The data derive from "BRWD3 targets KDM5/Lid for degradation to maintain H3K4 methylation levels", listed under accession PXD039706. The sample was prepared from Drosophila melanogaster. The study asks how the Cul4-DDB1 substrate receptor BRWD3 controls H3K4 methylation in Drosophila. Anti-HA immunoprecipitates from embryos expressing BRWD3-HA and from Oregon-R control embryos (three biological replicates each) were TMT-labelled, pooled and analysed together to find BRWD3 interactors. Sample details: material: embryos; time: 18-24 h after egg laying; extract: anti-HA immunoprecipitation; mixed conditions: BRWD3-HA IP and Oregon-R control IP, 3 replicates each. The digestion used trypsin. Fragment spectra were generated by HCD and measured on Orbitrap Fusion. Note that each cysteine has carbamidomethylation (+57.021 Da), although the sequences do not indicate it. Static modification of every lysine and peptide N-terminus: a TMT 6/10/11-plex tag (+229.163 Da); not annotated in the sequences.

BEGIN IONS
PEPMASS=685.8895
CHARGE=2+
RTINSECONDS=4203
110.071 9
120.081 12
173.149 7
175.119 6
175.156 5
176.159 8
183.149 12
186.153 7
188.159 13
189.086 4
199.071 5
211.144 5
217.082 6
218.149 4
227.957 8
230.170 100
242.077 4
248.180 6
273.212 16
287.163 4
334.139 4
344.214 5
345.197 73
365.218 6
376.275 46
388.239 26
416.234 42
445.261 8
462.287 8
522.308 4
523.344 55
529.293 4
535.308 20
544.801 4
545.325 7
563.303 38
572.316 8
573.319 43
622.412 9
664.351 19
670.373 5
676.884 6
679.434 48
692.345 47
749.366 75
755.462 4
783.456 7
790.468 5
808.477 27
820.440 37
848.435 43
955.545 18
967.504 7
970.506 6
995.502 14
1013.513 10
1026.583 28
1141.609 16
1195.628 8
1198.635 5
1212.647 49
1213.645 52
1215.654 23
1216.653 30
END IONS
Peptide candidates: {"DAFEGVFK": "99%"}
Mods: only the fixed ones
Monoisotopic mass: 1369.7647 Da
Matched peaks:
120.081: imm. F
230.170: whole tag
334.139: internal FEG
345.197: b1
376.275: y1
388.239: a2
416.234: b2
523.344: y2
535.308: a3
563.303: b3
622.412: y3
664.351: a4
676.884: p-18^2
679.434: y4
692.345: b4
749.366: b5
790.468: y5-18
808.477: y5
820.440: a6
848.435: b6
955.545: y6
967.504: a7
995.502: b7
1026.583: y7